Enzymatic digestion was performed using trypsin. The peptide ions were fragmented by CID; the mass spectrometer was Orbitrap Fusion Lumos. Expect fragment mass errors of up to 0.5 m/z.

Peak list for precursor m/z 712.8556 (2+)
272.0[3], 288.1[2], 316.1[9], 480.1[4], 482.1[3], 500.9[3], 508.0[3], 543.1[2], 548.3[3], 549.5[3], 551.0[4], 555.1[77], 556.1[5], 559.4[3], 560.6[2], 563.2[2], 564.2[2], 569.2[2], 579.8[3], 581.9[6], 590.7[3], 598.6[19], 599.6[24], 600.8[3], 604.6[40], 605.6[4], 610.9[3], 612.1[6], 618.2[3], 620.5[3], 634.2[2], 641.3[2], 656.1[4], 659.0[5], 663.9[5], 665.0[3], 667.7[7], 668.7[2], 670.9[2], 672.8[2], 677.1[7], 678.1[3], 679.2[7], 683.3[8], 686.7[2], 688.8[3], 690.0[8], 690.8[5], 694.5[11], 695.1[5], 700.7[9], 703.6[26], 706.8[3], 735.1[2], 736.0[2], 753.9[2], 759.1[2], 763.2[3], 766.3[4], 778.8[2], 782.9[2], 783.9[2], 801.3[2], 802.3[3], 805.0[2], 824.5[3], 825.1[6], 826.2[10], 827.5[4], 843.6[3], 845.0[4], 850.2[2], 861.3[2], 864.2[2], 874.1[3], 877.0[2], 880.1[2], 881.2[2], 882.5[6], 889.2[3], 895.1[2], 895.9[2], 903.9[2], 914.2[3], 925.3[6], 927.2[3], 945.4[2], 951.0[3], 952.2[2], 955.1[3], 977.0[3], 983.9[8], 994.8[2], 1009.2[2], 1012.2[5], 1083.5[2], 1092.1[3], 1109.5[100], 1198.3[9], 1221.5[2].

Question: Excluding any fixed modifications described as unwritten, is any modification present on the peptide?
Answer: No, nothing to report.

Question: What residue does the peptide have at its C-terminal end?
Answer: K, that is, lysine.

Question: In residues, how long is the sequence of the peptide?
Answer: 13 amino acid residues.

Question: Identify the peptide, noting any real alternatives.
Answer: TDVPGQYLAFEGK
ID confidence: 0.99

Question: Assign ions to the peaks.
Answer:
- 480.1: y4
- 1109.5: y10
- 555.1: y10++
- 604.6: y11++
- 316.1: b3
- 945.4: b9
- 1221.5: b11
- 288.1: a3
- 703.6: p-H2O++

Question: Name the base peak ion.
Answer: The ion y10 accounts for m/z 1109.5: the last 10 residues (PGQYLAFEGK), charge 1+.

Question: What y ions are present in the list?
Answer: y4, y10 and y11.